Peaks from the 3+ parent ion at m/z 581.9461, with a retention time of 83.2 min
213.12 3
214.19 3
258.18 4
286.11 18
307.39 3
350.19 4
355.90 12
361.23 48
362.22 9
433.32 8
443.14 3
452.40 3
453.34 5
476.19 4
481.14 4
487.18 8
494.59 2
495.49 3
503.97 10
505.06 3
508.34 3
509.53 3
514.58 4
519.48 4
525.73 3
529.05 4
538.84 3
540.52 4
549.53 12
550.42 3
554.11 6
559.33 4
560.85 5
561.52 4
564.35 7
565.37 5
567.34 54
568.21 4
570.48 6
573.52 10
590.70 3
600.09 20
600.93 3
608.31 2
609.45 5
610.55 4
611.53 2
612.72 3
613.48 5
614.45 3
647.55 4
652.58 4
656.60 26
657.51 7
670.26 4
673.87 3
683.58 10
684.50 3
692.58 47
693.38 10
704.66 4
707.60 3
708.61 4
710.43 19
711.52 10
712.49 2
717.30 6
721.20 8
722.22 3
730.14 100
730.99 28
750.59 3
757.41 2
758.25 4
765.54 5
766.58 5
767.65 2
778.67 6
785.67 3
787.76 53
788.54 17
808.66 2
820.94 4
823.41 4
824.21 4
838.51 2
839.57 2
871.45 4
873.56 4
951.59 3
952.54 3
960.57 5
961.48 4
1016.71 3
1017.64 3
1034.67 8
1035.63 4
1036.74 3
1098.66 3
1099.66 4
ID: [+57.0215]-LDFITHSYPHDWR (80%) or anything else (20%)
Annotated peaks: {"730.14": "y11++", "787.76": "y12++", "361.23": "y2", "692.58": "b11++", "656.60": "y10++", "600.09": "y9++", "710.43": "y5", "286.11": "b2 or y6-H2O+++", "355.90": "y5++", "549.53": "y8++", "683.58": "b11-H2O++", "711.52": "y5 M+1", "362.22": "y2 M+1", "487.18": "y11+++", "433.32": "b3", "1034.67": "b8", "960.57": "y7", "871.45": "b7", "258.18": "a2", "1035.63": "b8 M+1", "873.56": "y6", "961.48": "y7 M+1"}

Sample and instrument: The sample under study is from Staphylococcus aureus subsp. aureus str. Newman. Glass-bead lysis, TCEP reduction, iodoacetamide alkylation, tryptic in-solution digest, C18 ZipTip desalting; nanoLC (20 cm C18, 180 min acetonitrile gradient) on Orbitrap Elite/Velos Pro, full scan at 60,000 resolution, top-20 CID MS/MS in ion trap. Sample conditions: strain: Newman; material: cells; medium: chemically defined medium without methionine; treatment: methionine addition after methionine deprivation; dose: 10 mM methionine; time: 240 min after methionine addition; method: Orbitrap Elite, label-free. For digestion, trypsin was used. Method used for fragmentation: CID. The fragment scans are low resolution (about ±0.5 m/z).